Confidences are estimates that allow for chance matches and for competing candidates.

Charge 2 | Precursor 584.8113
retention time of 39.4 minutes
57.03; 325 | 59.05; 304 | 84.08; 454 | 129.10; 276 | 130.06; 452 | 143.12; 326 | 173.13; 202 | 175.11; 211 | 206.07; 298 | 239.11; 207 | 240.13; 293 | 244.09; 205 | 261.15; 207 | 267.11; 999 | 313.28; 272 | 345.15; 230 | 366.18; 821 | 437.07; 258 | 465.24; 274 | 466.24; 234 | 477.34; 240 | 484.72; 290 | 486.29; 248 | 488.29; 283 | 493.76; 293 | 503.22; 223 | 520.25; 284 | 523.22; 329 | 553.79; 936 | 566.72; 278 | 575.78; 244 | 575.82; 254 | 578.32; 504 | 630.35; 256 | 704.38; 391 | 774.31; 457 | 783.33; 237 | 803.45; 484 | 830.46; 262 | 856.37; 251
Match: [Formyl]-THVVLAC[Carbamidomethyl]VNK [probable]; else T[Formyl]HVVLAC[Carbamidomethyl]VNK [outside chance]
The peaks do not settle the modification site.
Modified residues: formylation on the N-terminus and carbamidomethylation on C7
Elemental formula: C50H85N15O15S
Monoisotopic mass: 1167.6070 Da
Explained intensity: 32%
Backbone bonds with an ion: 6 of 9
Source protein: Proteasome subunit alpha type (L484_009012, W9RHL2)
Protein positions: 42-51
Residues whose order the peaks leave open: T1-H2, C7-V8, N9-K10
Peak assignments for the leading candidate: 239.11 = a(2), 261.15 = y(2), 267.11 = b(2), 366.18 = b(3), 465.24 = b(4), 503.22 = y(4)-NH3, 520.25 = y(4), 578.32 = b(5), 704.38 = y(6), 803.45 = y(7)

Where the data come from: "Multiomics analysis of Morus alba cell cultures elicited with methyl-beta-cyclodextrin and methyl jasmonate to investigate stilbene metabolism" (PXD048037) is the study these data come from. Species: Morus alba. Sample conditions: material: suspension culture cells; extract: total protein, phenol extraction, tryptic digest; time: 48 h. Protease: trypsin. Instrument: 6550 iFunnel Q-TOF LC/MS (fragmentation by CID).